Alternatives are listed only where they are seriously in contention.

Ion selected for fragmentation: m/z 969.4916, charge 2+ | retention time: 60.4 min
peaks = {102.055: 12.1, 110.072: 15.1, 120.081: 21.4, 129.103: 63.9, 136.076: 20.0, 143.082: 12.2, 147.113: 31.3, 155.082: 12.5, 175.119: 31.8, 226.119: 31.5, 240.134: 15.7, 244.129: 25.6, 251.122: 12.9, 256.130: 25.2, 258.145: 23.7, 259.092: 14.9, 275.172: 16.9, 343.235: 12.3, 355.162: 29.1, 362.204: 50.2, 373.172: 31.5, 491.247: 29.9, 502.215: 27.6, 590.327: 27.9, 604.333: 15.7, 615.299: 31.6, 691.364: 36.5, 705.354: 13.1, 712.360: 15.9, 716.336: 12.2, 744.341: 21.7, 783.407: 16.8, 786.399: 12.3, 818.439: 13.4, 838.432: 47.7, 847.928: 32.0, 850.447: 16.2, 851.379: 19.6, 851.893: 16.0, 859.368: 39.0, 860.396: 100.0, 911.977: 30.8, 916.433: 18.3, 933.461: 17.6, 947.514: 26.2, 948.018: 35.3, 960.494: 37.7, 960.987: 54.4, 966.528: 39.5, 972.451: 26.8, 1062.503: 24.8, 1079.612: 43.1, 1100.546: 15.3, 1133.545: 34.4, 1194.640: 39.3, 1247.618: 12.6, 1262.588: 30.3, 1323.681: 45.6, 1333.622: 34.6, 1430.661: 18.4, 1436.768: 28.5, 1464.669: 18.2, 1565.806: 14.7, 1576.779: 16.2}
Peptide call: DKEELEDLKFSLESQK
Match probability: 0.99
Other candidates: none found
Modified residues: none
Elemental formula: C84H136N20O32
Theoretical neutral mass: 1936.9630 Da
Mass error: +2.9 ppm
Backbone bonds with an ion: 15 of 15
Observed mass: 1936.969 Da
Order taken from the database: none
Fragment annotation: 102.06 -> imm E, 120.08 -> imm F, 129.10 -> y1-H2O, 147.11 -> y1, 226.12 -> b2-H2O, 244.13 -> b2, 258.15 -> y2-NH3, 259.09 -> internal-EE, 275.17 -> y2, 355.16 -> b3-H2O, 362.20 -> y3, 373.17 -> b3, 491.25 -> y4, 502.22 -> b4, 604.33 -> y5, 615.30 -> b5, 691.36 -> y6, 744.34 -> b6, 783.41 -> y13 2+, 838.43 -> y7, 847.93 -> y14 2+, 859.37 -> b7, 911.98 -> y15 2+, 960.49 -> precursor-H2O 2+, 960.99 -> precursor-H2O 2+ iso1, 966.53 -> y8, 972.45 -> b8, 1079.61 -> y9, 1100.55 -> b9, 1194.64 -> y10, 1247.62 -> b10, 1323.68 -> y11, 1436.77 -> y12, 1565.81 -> y13, 1576.78 -> b13

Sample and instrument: Organism of origin: Homo sapiens. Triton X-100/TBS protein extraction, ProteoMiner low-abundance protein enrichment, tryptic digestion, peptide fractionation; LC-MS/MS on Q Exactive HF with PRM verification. Conditions of this sample: material: bladder tissue; method: LC-MS/MS, Q Exactive HF. Proteolysis was carried out with trypsin. The technique used to fragment the peptides was HCD.